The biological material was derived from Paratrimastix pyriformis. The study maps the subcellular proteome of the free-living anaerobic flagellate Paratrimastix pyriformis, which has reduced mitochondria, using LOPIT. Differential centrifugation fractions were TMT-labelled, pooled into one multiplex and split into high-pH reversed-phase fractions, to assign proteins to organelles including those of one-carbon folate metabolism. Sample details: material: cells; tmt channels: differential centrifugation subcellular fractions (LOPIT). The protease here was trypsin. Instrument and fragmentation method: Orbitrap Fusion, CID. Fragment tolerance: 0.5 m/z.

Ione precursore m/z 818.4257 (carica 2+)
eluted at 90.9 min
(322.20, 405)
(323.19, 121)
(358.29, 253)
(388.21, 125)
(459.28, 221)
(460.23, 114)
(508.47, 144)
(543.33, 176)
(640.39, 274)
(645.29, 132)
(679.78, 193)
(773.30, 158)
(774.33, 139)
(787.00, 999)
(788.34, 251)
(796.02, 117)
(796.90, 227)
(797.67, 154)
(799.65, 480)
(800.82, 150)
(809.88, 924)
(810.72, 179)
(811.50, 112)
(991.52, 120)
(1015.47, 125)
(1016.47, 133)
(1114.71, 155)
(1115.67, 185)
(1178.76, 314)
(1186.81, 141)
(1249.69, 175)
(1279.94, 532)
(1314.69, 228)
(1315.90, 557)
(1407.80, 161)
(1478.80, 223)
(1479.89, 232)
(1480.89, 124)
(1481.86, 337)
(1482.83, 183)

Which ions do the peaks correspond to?
  322.20 y2
  991.52 y8
  388.21 b2
  459.28 b3
  645.29 b4
  773.30 b5
  1015.47 b7
  1114.71 b8
  1314.69 b10

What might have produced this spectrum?
[+229.1629]-GTAWQNQVAEFR
Match probability: 99%

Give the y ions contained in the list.
y2 and y8.

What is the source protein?
Hydroxylamine reductase (PAPYR_368, A0ABQ8UW65), residues 283 to 294; the same sequence is also encoded elsewhere (other genes: 3).

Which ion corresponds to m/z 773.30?
m/z 773.30 = b5; the first 5 residues (GTAWQ), charge 1+.